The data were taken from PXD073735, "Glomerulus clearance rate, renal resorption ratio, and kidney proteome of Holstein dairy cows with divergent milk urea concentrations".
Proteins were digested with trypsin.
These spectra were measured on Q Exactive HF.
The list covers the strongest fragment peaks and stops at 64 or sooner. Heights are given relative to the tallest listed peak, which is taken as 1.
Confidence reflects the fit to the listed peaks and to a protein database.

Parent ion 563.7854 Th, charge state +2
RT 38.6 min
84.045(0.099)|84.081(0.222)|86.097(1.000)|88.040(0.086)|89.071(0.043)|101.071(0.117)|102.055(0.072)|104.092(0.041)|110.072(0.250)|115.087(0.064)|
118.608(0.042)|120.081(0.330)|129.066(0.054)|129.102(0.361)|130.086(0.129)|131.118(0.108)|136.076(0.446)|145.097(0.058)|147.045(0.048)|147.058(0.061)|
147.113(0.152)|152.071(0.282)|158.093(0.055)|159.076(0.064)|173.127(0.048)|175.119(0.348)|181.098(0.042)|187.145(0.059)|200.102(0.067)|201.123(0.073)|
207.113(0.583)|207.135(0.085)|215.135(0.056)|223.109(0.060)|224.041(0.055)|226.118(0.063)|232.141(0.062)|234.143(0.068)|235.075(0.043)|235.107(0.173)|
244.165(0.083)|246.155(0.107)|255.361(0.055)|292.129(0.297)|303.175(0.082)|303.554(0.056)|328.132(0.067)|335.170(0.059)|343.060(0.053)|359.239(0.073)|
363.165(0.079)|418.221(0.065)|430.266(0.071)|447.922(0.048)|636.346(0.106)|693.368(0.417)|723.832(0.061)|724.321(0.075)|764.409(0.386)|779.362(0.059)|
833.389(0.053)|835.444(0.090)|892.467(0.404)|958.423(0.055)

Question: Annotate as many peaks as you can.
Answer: y1 (175.119), y2 (232.141), y3 (303.175), y6 (636.346), y7 (693.368), y8 (764.409), y9 (835.444), y9++ (418.221), y10 (892.467), b2 (235.107), b3 (292.129), b4 (363.165), y1-NH3 (158.093), a2 (207.113), a4 (335.170), internal GA-CO (101.071), internal GA (129.066), internal GAA (200.102), imm(L/I) (86.097), imm(F) (120.081), imm(Y) (136.076)

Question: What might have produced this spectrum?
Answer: {"SFGAAGGYIAGR": "near certain, 99%"}

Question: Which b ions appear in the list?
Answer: b2, b3 and b4.